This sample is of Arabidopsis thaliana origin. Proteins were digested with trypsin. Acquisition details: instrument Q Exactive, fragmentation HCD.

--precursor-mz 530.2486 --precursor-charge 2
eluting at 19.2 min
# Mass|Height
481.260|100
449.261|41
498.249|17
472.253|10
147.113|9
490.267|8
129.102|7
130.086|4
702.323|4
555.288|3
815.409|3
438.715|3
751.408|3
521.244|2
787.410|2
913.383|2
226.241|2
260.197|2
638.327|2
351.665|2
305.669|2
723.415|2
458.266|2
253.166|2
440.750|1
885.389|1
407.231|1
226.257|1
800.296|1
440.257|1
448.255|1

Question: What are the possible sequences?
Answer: LRSDT[Phospho]M[Oxidation]IK
Conf.: 95%

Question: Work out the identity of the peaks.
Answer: y1+ +K = 147.113, y2+ +I = 260.197, y3+ +M[Oxidation] = 407.231, b4+ = 472.253, b6+ +T[Phospho]M[Oxidation] = 800.296, b7+ +I = 913.383, y1-H2O+ = 129.102, y1-NH3+ = 130.086, y4-H3PO4+ = 490.267, b2-NH3+ = 253.166, b5-H3PO4+ = 555.288, b6-H3PO4+ = 702.323, b6-H3PO4++ = 351.665, b7-H3PO4+ = 815.409, a7+ = 885.389, prec-H3PO4++ = 481.260, prec-CH4SO++ = 498.249, prec-H2O++ = 521.244